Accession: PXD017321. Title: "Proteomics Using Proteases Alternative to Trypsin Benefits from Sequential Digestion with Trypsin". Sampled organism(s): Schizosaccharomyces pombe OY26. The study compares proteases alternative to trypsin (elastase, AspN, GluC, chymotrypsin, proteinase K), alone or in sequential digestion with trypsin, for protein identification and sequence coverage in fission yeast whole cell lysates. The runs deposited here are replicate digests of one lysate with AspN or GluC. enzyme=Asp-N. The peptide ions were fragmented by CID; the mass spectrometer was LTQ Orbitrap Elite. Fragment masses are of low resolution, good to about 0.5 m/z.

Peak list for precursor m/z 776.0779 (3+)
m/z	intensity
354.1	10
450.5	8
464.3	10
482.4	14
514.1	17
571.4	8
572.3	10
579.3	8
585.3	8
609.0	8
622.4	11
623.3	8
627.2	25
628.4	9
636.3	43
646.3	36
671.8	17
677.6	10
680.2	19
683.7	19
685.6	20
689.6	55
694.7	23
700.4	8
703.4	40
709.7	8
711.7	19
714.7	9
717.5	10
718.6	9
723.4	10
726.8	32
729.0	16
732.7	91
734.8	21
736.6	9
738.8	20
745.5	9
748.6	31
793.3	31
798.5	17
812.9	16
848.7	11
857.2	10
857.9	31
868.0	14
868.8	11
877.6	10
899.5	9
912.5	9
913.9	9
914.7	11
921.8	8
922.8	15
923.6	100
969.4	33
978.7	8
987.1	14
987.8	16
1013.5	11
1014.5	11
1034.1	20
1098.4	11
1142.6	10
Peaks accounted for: y6 at 703.4, y17^2+ at 987.1, b3 at 354.1, b4 at 482.4, b5 at 579.3, b12^2+ at 680.2, b13^2+ at 748.6, b16^2+ at 912.5, b16^3+ at 609.0, b17^2+ at 969.4, b17^3+ at 646.3, b19^3+ at 732.7, b4-H2O at 464.3, b18^3+ or y12-H2O^2+ at 689.6
Candidates: {"[+42.0106]-SSHKPVRPNEALHKEALEEL": 0.99}
Modified residues: acetylation on the N-terminus
Molecular formula: C101H164N30O33
Monoisotopic mass: 2325.2077 Da
Precursor mass error: +1.8 ppm
Bond coverage: 9 of 19
Measured neutral mass: 2325.212 Da
Stretches of unproven order: S1-H3, V6-L12, E15-A16